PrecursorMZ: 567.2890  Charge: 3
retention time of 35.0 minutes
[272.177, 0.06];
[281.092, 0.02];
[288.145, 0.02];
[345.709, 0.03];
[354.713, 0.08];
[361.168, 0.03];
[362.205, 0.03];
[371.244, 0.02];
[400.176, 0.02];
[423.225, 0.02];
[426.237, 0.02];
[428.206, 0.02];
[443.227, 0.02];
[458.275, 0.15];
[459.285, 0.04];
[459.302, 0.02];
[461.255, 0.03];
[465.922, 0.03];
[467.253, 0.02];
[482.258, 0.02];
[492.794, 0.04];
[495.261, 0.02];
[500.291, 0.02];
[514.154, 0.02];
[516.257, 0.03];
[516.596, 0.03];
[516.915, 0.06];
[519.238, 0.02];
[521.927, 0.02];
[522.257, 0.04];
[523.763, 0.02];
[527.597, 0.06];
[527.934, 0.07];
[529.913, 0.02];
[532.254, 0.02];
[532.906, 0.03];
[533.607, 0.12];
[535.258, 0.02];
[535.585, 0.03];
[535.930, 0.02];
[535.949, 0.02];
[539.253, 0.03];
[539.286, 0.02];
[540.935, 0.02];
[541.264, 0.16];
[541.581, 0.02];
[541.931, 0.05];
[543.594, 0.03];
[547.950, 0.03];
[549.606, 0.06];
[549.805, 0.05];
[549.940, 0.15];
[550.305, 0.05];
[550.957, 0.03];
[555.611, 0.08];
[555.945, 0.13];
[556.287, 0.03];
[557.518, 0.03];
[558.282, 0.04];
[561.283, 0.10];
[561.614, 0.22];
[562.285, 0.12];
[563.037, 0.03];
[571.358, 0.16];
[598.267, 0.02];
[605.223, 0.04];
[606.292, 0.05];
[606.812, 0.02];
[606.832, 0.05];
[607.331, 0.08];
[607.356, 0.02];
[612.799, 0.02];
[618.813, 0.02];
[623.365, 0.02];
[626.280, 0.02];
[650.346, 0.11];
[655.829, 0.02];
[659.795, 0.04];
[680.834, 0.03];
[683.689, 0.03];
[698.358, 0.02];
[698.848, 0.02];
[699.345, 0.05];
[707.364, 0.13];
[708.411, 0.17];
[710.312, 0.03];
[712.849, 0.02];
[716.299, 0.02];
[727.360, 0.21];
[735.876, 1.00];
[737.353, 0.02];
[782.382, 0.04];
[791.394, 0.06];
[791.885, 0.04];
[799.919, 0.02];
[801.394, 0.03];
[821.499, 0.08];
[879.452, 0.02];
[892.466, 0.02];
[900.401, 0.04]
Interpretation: TQGNSNNYLHLSVPR
Confidence: secure
Other candidates: -
PTMs: none; Formula: C72H114N24O24; Calculated mass: 1698.8438 Da; Backbone bonds with an ion: 13 of 14; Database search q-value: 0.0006; Protein: Complement C3 (C3, Q2UVX4); Precursor neutral mass: 1698.845 Da; Cleavage: one end was not made by the enzyme
Peaks accounted for: 735.876: y13²⁺ | 561.614: p-NH3³⁺ | 727.360: y13-NH3²⁺ | 708.411: y6 | 571.358: y5 | 458.275: y4 | 707.364: y12²⁺ | 533.607: y14³⁺ | 650.346: y11²⁺ | 561.283: p-H2O³⁺ | 354.713: y6²⁺ | 821.499: y7 | 791.394: y14-NH3²⁺ | 272.177: y2 | 606.832: y10²⁺ | 550.305: y9²⁺ M+1 | 549.805: y9²⁺ | 492.794: y8²⁺ | 345.709: y6-H2O²⁺ | 799.919: y14²⁺ | 716.299: b7 | 698.848: y12-NH3²⁺ | 698.358: y12-H2O²⁺ | 371.244: y3 | 612.799: b11-H2O²⁺

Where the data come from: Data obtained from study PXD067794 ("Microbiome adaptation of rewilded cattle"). Species: Bos taurus. The sample: material: feces; setting: rewilded free-ranging herd, forest and coastal foraging; extract: microbial cell protein, in-gel tryptic digest. The proteins were cleaved with trypsin. MS used: timsTOF Pro.